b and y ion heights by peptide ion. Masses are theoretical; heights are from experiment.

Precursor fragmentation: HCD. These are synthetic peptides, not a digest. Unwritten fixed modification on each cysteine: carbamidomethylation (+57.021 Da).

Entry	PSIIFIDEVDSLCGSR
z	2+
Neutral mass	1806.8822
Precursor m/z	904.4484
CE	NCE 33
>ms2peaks
175.119 | 12 [y1]
185.092 | 64 [b2]
262.151 | 2 [y2]
298.176 | 100 [b3]
319.172 | 6 [y3]
411.260 | 31 [b4]
479.203 | 9 [y4]
558.329 | 18 [b5]
592.287 | 4 [y5]
671.413 | 3 [b6]
679.319 | 47 [y6]
786.440 | 2 [b7]
794.346 | 20 [y7]
893.415 | 19 [y8]
1022.457 | 31 [y9]
1129.578 | 2 [b10]
1137.484 | 62 [y10]
1250.568 | 47 [y11]
1397.637 | 60 [y12]
1510.721 | 21 [y13]
1623.805 | 4 [y14]
1710.837 | 3 [y15]
END

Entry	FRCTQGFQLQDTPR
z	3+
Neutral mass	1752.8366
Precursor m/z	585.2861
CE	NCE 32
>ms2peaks
175.119 | 8 [y1]
272.172 | 22 [y2]
304.177 | 4 [b2]
308.656 | 5 [y5^2]
347.160 | 4 [b5^2]
373.219 | 43 [y3]
375.671 | 7 [b6^2]
449.205 | 13 [b7^2]
464.207 | 4 [b3]
488.246 | 53 [y4]
513.235 | 7 [b8^2]
565.255 | 9 [b4]
569.777 | 7 [b9^2]
616.305 | 100 [y5]
693.314 | 27 [b5]
729.389 | 92 [y6]
750.335 | 63 [b6]
857.448 | 37 [y7]
897.404 | 44 [b7]
1004.516 | 4 [y8]
1025.462 | 36 [b8]
1061.537 | 9 [y9]
1138.546 | 8 [b9]
END

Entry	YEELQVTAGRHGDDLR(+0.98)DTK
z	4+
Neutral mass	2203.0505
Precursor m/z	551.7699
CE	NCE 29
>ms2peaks
147.113 | 5 [y1]
248.160 | 57 [y2]
293.113 | 46 [b2]
363.187 | 26 [y3]
422.156 | 28 [b3]
432.209 | 4 [y7^2]
447.888 | 3 [y12^3]
481.571 | 15 [y13^3]
514.594 | 4 [y14^3]
520.273 | 4 [y4]
524.574 | 1 [b14^3]
535.240 | 23 [b4]
557.280 | 1 [y15^3]
594.975 | 6 [y16^3]
633.357 | 4 [y5]
635.810 | 20 [y11^2]
637.989 | 18 [y17^3]
663.298 | 36 [b5]
671.329 | 55 [y12^2]
681.003 | 12 [y18^3]
721.853 | 100 [y13^2]
748.384 | 4 [y6]
762.367 | 9 [b6]
771.387 | 46 [y14^2]
786.358 | 2 [b14^2]
835.416 | 12 [y15^2]
891.958 | 4 [y16^2]
END